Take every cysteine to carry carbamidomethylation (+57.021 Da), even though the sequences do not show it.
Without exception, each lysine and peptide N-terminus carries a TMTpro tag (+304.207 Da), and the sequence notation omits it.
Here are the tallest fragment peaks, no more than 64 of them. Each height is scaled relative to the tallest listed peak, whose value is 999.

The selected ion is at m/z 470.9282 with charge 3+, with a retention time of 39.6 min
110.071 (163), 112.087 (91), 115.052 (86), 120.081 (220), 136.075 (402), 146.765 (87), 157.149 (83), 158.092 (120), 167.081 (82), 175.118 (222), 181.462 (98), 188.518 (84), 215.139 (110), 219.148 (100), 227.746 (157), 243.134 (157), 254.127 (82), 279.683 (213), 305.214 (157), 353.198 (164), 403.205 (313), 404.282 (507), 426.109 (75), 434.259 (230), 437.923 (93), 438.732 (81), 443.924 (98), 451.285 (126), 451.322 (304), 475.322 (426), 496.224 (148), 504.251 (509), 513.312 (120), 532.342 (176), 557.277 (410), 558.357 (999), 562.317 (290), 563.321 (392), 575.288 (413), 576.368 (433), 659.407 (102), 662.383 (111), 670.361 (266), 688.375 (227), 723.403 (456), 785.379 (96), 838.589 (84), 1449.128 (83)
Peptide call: VATM[+15.9949]LATGGNR
Estimated probability: 99%
Modifications: oxidation on M4 | Chemical formula: C52[13C]7H104N16[15N]2O19S | Monoisotopic mass: 1409.7621 Da | Error: +0.4 ppm | Explained intensity: 54% | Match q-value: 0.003 | Protein: Growth hormone-inducible transmembrane protein (GHITM, Q9H3K2) | Position in protein: 333-343 | Observed mass: 1409.763 Da | Stretches of unproven order: G8-N10
Ions assigned:
* 112.087 = immonium R-17
* 158.092 = y1-17
* 175.118 = y1
* 305.214 = intact tag
* 403.205 = y4
* 404.282 = b1
* 475.322 = b2
* 504.251 = y5
* 557.277 = y6-18
* 558.357 = b3-18
* 575.288 = y6
* 576.368 = b3
* 659.407 = b4-64
* 670.361 = y7-18
* 688.375 = y7
* 723.403 = b4

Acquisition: Material from Homo sapiens was analysed. Sample details: material: cells. Proteolysis: trypsin. Fragmentation used: HCD.